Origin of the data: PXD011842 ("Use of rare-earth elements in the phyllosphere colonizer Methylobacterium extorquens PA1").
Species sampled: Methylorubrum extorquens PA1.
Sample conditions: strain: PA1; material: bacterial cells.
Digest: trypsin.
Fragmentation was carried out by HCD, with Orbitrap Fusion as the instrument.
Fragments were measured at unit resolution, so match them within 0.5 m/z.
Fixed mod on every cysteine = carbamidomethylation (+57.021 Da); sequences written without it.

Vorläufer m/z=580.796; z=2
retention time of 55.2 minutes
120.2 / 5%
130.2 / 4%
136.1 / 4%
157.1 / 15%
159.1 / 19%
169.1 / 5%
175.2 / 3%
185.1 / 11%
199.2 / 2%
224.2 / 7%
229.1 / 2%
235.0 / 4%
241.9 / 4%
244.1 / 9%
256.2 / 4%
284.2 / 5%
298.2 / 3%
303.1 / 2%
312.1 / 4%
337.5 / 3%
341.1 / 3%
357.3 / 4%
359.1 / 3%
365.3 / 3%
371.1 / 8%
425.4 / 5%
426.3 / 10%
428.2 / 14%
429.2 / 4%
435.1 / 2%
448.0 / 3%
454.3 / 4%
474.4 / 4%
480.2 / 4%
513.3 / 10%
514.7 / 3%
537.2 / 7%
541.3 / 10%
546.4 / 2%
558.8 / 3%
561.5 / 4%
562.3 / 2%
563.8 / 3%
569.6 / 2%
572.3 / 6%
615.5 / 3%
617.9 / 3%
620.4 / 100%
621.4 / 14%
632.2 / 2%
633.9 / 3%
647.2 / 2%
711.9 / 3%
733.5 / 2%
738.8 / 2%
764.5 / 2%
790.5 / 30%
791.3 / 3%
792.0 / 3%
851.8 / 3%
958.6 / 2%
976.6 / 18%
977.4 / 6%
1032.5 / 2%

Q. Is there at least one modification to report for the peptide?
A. No modifications to list.

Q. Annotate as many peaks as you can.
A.
mz,ion
175.2,y1
620.4,y5
733.5,y6
790.5,y7
976.6,y8
185.1,b2
428.2,b4
541.3,b5
513.3,a5
157.1,a2 or y1-18
136.1,immonium Y
159.1,immonium W
429.2,b4 13C
621.4,y5 13C
791.3,y7 13C
977.4,y8 13C

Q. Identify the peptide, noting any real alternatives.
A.
1. SPWGIPANYR | secure, 99%

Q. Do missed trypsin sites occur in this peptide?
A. None present.

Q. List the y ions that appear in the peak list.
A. y1, y5, y6, y7 and y8.

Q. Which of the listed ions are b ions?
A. b2, b4 and b5.

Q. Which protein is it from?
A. Catalase (katA, A0A1S1NVM4), residues 187 to 196.